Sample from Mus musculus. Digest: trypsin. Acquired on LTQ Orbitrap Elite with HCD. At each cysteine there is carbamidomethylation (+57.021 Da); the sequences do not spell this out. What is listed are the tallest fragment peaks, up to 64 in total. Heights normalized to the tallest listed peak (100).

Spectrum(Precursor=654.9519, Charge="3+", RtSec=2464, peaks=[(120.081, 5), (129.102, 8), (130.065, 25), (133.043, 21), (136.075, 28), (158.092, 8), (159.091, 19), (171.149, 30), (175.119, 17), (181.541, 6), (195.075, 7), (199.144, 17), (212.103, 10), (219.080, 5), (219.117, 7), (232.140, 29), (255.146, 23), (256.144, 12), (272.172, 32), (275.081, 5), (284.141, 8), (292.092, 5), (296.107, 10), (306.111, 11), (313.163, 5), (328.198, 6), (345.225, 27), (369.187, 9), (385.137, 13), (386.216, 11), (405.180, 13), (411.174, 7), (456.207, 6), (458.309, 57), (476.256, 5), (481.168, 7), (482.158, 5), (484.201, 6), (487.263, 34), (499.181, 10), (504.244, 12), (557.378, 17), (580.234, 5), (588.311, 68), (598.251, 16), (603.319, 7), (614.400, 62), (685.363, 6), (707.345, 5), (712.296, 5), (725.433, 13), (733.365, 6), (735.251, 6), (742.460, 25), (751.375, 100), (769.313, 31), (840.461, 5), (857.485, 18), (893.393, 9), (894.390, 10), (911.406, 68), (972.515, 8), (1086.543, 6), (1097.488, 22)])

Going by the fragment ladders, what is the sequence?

The precursor sits at m/z 654.9519 with charge 3+, so the neutral mass is 1961.834 Da.

y ladder, starting at 19.018 for water plus a proton, read from the C-terminus:
y1 175.119: +156.101 = R
y2 272.172: +97.053 = P
y3 386.216: +114.044 = N
y4 487.263: +101.047 = T
y5 588.311: +101.048 = T
y6 751.375: +163.064 = Y
y7 911.406: +160.031 = C(+57.02)
y8 1097.488: +186.082 = W
From: last y ion; to: whole peptide (MH+); difference: 865.35 = an unread stretch

From a start of one proton (1.007), the b ions read from the N-terminal end:
b2 212.103: +211.096 = a gap that fits N + P (order open)
b 499.181: +287.078 = an unread stretch
b 598.251: +99.070 = V
b 712.296: +114.045 = N
b 769.313: +57.017 = G

Across the two ladders, b 769.313 to the complement of y 1097.488: 97.05 = P

These singly charged ions give only part of the sequence: [211.096 Da][287.078 Da]VNGPWCYTTNPR.

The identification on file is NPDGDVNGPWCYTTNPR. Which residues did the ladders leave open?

211.096 Da is NP, whose residues add up to 211.096.
287.078 Da is DGD, whose residues add up to 287.075.
Total: 1961.833 Da calculated, 1961.834 Da from the precursor.

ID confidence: 99%
Matched peaks: 133.043 immonium C(cam); 136.075 immonium Y; 158.092 y(1)-NH3+; 159.091 immonium W; 175.119 y(1)+; 195.075 b(2)-NH3+; 212.103 b(2)+; 255.146 y(2)-NH3+; 256.144 internal PW-CO; 272.172 y(2)+; 284.141 internal PW; 369.187 y(3)-NH3+; 385.137 internal PDGD; 386.216 y(3)+; 456.207 y(7)++; 481.168 b(5)-H2O+; 482.158 b(5)-NH3+; 487.263 y(4)+; 499.181 b(5)+; 580.234 b(6)-H2O+; 588.311 y(5)+; 598.251 b(6)+; 712.296 b(7)+; 733.365 y(6)-H2O+; 751.375 y(6)+; 769.313 b(8)+; 893.393 y(7)-H2O+; 894.390 y(7)-H2O+ isotope; 911.406 y(7)+; 1097.488 y(8)+
Probably co-isolated: VVSAM(ox)VNCNDDQGVLLGR (3+), giving 199.144 b(2)+; 232.140 y(2)+; 345.225 y(3)+; 458.309 y(4)+; 557.378 y(5)+; 603.319 b(6)+; 614.400 y(6)+; 742.460 y(7)+; 857.485 y(8)+; 972.515 y(9)+